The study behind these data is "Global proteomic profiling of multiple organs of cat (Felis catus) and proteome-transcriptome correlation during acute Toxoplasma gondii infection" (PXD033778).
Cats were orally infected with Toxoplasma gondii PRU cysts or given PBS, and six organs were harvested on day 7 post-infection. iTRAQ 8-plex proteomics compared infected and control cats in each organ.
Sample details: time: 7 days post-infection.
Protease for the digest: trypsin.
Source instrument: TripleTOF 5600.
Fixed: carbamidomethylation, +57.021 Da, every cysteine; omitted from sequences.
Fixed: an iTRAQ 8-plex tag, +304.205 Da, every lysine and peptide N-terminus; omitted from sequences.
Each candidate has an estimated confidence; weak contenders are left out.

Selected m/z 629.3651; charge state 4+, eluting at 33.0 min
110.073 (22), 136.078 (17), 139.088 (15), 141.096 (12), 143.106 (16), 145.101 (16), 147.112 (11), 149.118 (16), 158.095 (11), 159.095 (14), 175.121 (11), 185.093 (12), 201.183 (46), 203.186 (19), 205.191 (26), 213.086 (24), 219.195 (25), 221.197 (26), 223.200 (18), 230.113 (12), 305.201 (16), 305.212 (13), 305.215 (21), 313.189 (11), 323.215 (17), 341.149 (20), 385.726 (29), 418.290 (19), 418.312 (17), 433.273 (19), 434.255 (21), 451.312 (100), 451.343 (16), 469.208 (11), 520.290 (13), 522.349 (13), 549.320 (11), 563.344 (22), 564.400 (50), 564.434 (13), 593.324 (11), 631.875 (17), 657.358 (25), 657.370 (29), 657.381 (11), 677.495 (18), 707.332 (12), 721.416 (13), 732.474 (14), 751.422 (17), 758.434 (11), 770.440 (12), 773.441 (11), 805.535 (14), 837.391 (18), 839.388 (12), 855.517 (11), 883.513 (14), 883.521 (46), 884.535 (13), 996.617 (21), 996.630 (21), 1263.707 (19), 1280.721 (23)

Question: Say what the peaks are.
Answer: 451.31 [y1], 564.40 [y2], 677.50 [y3], 805.54 [y4], 433.27 [b1], 520.29 [b2], 657.36 [b3], 770.44 [b4], 385.73 [b4^2+], 883.52 [b5], 996.62 [b6], 751.42 [y11-NH3^2+], 1280.72 [b9-H2O], 110.07 [immonium H], 305.21 [intact tag]

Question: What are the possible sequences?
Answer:
#1 QSHLLLQSSAPDQQLLK (confident)

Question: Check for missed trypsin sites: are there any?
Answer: Missed sites: 0.